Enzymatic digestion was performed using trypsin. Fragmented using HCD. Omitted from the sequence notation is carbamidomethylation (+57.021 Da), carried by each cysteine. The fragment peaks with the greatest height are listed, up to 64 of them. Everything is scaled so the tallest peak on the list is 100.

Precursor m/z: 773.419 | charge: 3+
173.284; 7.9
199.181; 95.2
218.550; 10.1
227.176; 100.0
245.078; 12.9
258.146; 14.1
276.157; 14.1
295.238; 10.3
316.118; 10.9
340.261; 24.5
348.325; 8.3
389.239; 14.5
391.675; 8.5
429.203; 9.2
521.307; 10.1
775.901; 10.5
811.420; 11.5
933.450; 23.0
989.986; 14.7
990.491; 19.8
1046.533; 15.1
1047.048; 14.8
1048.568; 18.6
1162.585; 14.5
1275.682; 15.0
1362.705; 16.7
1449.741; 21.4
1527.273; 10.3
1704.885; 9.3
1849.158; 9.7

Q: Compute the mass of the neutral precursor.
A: In daltons, 2317.235, from (m/z − 1.00728) × 3.

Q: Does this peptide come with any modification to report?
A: No, none to report.

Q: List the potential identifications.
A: ILLLDEATSSLDSNSEKLIEK
Assignment confidence: 99%

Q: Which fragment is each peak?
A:
- y2, 276.157
- y3, 389.239
- y10, 1162.585
- y11, 1275.682
- y12, 1362.705
- y13, 1449.741
- y14^2+, 775.901
- y15^2+, 811.420
- y17^2+, 933.450
- y18^2+, 989.986
- y19^2+, 1046.533
- b2, 227.176
- b3, 340.261
- y2-H2O, 258.146
- a2, 199.181
- int(DE), 245.078
- y18^2+ isotope, 990.491